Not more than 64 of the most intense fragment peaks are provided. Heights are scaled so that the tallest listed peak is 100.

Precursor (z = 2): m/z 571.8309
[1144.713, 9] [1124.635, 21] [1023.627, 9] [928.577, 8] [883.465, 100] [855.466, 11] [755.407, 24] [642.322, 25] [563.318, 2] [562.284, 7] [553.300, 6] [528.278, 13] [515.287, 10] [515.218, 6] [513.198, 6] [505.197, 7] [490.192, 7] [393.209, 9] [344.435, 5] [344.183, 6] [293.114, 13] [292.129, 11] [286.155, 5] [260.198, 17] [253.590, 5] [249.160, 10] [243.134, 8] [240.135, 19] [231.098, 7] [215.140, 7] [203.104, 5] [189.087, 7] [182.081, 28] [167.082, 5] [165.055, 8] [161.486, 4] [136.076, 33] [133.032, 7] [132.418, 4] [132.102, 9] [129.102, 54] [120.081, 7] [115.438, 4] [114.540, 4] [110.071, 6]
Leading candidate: RELENLQKL
Est. probability: 0.99
Precursor error: +1.5 ppm; Bonds covered: 6 of 8; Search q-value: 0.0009; From protein: Leucine-rich repeat-containing protein 40 (LRRC40, Q9H9A6); Position in protein: 125-133; Organism: Homo sapiens
Fragment ions:
132.102,y1+ +L
260.198,y2+ +K
286.155,b2+ +RE
528.278,b4+ +LE
642.322,b5+ +N
755.407,b6+ +L
883.465,b7+ +Q
855.466,a7+
563.318,p-NH3++

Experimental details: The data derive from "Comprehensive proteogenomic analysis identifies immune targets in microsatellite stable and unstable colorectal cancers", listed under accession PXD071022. The sample was obtained from Homo sapiens. Recorded for this sample: material: primary tumor tissue (large intestine); clinical group: colorectal adenocarcinoma; extract: HLA class I peptides (W6/32 immunoprecipitation). Was there a digestion step? No, the peptides were measured without protease treatment. Spectra were acquired on Orbitrap Ascend.